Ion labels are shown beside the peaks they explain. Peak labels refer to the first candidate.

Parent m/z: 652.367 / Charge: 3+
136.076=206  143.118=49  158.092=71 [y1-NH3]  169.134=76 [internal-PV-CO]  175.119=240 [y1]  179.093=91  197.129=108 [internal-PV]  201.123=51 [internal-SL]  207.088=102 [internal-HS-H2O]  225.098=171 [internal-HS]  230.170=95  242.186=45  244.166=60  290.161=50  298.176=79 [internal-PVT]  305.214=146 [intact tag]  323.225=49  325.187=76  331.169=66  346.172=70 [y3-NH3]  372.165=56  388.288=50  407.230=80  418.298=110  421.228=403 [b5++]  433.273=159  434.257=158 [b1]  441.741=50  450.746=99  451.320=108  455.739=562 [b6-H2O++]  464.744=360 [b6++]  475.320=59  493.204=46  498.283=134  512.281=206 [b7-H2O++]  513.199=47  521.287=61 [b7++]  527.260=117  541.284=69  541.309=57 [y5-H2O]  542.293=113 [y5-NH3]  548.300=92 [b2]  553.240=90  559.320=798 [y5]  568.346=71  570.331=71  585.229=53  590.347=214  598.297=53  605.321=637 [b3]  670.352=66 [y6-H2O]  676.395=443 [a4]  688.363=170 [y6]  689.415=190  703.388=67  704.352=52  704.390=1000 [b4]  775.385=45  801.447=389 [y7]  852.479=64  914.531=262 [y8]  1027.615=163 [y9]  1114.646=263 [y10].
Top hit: [TMTpro]-ENGVHSLIIEPVTSR - near certain
Chemical formula: C79[13C]7H144N22[15N]2O27; Monoisotopic mass: 1954.0808 Da; Bond coverage: 11 of 14; Order not fixed by the main ion series: P11-S14

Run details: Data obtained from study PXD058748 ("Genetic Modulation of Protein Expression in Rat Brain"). The material is from Rattus norvegicus. Recorded for this sample: material: whole brain. Cleavage enzyme: trypsin. For these measurements the instrument was Orbitrap Fusion and fragmentation was done by HCD.